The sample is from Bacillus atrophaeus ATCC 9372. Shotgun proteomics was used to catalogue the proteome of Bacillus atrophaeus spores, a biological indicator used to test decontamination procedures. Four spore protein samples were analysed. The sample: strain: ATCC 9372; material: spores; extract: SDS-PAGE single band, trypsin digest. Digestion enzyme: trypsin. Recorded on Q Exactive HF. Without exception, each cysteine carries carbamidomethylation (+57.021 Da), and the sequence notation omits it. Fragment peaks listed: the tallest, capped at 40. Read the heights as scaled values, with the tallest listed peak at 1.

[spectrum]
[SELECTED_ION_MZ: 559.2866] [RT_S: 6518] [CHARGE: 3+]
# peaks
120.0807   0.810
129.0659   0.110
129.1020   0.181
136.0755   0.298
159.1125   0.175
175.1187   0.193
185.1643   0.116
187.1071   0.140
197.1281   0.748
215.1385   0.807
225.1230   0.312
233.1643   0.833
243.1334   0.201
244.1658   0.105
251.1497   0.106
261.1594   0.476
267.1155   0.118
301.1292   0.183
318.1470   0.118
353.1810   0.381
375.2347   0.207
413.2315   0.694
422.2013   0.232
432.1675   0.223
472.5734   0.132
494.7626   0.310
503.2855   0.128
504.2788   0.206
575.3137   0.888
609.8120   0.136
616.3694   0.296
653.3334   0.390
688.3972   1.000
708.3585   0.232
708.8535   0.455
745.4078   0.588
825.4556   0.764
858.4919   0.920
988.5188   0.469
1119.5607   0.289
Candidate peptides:
1. ELQSVMYHLAESLR (confident)
PTMs: none; Mass error: -1.2 ppm; Backbone bonds with an ion: 11 of 13; Protein match: Methionine--tRNA ligase (metG, A0ABM5M3D2); Protein positions: 455-468; Protein's organism: Bacillus atrophaeus; Precursor neutral mass: 1674.838 Da; Order not fixed by the main ion series: E1-L2, S12-L13
Annotated peaks:
136.08 → immonium Y
159.11 → SV-CO internal
175.12 → y1
187.11 → SV internal
215.14 → a2
225.12 → b2-H2O
243.13 → b2
251.15 → HL internal
301.13 → YH internal
318.15 → SVM internal
353.18 → b3-H2O
375.23 → y3
413.23 → y7++
432.17 → MYH internal
494.76 → y8++
504.28 → y4
575.31 → y5
609.81 → y10++
653.33 → y11++
688.40 → y6
708.36 → y12-H2O++
708.85 → y12-NH3++
825.46 → y7
988.52 → y8
1119.56 → y9
Probably co-isolated: FLIELENLK [z=2] - b2 261.16, b4 503.29, b5 616.37, b6 745.41, y7 858.49